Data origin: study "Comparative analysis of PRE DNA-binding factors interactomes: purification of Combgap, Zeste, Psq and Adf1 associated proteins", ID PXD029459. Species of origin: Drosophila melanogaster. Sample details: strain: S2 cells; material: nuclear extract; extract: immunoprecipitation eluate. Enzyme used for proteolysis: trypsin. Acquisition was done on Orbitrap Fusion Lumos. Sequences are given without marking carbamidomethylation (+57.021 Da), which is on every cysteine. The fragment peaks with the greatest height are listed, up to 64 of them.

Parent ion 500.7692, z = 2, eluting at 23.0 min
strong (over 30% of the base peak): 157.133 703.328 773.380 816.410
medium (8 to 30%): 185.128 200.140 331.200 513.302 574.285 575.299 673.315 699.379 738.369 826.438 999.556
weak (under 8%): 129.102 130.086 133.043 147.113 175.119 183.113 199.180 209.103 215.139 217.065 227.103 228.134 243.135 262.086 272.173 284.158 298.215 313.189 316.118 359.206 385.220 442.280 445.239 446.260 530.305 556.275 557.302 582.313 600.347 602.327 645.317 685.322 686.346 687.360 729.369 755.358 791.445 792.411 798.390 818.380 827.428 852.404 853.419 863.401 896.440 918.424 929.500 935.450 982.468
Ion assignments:
147.113	y(1)
331.200	y(3)
445.239	y(4)
574.285	y(5)
703.328	y(6)
816.410	y(7)
929.500	y(8)
185.128	b(2)
298.215	b(3)
129.102	y(1)-H2O
130.086	y(1)-NH3
313.189	y(3)-H2O
556.275	y(5)-H2O
685.322	y(6)-H2O
798.390	y(7)-H2O
157.133	a(2)
215.139	int(LE-CO)
243.135	int(LE)
Peptide call: ALLEENPSK (very strong, 99%)
Mods: none
Formula: C43H73N11O16
Precursor error: +0.2 ppm
Share of listed intensity explained: 50%
Protein match: Longitudinals lacking protein-like (lolal, Q7KRI2)
Protein positions: 60-68
Species: Drosophila melanogaster
Precursor neutral mass: 999.524 Da